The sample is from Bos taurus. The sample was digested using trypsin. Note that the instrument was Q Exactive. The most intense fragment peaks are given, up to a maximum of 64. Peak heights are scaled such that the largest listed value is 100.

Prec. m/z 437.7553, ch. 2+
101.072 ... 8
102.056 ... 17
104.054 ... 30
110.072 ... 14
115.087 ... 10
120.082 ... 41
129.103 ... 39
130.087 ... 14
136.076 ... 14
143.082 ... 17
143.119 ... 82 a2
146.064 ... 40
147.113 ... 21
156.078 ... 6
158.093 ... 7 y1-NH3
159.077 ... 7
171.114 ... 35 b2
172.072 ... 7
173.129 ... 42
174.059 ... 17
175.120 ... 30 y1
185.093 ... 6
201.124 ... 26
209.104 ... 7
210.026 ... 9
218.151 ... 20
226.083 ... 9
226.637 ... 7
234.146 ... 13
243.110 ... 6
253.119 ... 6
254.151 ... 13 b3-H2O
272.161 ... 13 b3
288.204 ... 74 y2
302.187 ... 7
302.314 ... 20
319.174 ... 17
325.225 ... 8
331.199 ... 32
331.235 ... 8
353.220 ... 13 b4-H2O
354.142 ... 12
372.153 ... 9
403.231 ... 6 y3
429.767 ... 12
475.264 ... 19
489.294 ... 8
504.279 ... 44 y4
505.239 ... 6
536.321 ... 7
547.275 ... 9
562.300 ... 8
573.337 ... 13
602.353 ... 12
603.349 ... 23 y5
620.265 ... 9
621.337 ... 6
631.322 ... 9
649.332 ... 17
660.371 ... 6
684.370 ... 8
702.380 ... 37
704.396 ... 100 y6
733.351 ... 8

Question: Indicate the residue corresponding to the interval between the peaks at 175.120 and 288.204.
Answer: The distance between the peaks is 113.084, which fits the residue mass of leucine or isoleucine (L/I), 113.084.

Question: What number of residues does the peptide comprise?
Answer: Peptide length = 8 residues.

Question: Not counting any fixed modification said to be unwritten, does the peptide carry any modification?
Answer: None.

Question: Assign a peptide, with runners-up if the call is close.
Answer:
1. AVTVTDLR 0.99

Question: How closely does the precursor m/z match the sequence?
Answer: m/z (calc) = 437.7533; error = +4.6 ppm.

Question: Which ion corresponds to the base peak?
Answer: Peak at m/z 704.396, assigned y6: the last 6 residues (TVTDLR), charge 1+.

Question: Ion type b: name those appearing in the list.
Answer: b2 and b3.